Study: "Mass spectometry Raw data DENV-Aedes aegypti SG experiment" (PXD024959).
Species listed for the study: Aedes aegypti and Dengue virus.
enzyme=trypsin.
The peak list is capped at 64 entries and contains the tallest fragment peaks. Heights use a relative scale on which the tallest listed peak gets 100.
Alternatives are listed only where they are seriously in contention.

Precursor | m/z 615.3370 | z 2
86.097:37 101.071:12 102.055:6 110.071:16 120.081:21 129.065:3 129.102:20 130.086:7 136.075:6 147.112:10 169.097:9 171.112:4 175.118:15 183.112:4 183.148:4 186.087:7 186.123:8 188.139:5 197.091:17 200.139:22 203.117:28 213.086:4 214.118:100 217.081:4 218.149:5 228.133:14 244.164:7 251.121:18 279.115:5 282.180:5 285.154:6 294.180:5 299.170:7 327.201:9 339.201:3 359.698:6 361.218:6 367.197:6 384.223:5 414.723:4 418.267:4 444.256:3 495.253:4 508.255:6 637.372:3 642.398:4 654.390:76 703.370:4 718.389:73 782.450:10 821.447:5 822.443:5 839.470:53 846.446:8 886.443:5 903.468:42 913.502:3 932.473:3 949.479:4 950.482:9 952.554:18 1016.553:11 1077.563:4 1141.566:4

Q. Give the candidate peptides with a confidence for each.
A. VNIGQPIM[+15.9949]SVR
How sure: 0.99

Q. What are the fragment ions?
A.
| m/z | ion |
|---|---|
| 175.118 | y1 |
| 361.218 | y3 |
| 508.255 | y4 |
| 718.389 | y6 |
| 359.698 | y6^2+ |
| 846.446 | y7 |
| 903.468 | y8 |
| 1016.553 | y9 |
| 214.118 | b2 |
| 327.201 | b3 |
| 384.223 | b4 |
| 444.256 | y4-CH4SO |
| 654.390 | y6-CH4SO |
| 782.450 | y7-CH4SO |
| 414.723 | y7-H2O^2+ |
| 839.470 | y8-CH4SO |
| 886.443 | y8-NH3 |
| 952.554 | y9-CH4SO |
| 197.091 | b2-NH3 |
| 367.197 | b4-NH3 |
| 495.253 | b5-NH3 |
| 186.123 | a2 |
| 171.112 | int(IG) |
| 186.087 | int(GQ) |
| 200.139 | int(NI-CO) |
| 228.133 | int(NI) |
| 285.154 | int(NIG) |
| 299.170 | int(IGQ) |
| 339.201 | int(QPI) |
| 86.097 | immonium L/I |
| 101.071 | immonium Q |

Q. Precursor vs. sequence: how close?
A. Calc. m/z 615.3372, error -0.3 ppm.